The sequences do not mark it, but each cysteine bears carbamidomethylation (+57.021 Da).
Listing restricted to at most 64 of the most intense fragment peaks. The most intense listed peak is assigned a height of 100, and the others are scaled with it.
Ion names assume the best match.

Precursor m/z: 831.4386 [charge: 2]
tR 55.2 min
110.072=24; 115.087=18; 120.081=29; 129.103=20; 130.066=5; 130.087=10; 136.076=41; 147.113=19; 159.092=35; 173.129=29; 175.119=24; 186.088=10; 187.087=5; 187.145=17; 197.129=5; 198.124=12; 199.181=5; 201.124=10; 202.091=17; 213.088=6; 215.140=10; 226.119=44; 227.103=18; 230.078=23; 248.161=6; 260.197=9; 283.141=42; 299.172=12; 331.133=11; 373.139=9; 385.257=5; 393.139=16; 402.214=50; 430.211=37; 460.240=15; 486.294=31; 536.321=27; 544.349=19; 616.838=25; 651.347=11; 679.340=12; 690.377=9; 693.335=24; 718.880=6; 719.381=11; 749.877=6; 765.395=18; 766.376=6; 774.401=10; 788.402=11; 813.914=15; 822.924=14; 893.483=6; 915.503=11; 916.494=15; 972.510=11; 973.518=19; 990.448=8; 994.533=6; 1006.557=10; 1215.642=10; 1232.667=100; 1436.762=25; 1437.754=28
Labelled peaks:
120.081	immonium F
175.119	y1
198.124	a2
226.119	b2
283.141	b3
402.214	a4
430.211	b4
536.321	y4
616.838	y10²⁺
651.347	y5
690.377	y11²⁺
718.880	y12²⁺
765.395	y6
774.401	y13-NH3²⁺
822.924	prec-NH3²⁺
893.483	y7
1215.642	y10-NH3
1232.667	y10
1436.762	y12
1437.754	y12 M+1
Likeliest peptide: PQGFPELKNDTFLR
Match confidence: firm, 99%
PTMs: none
Molecular formula: C76H116N20O22
Precursor mass error: +3.2 ppm
Intensity explained: 46%
Protein match: Uroporphyrinogen decarboxylase (UROD, P06132)
Position in protein: 8-21
Stretches of unproven order: P1-Q2, P5-L7, T11-L13

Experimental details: This one is from Homo sapiens. Fragmentation technique: HCD.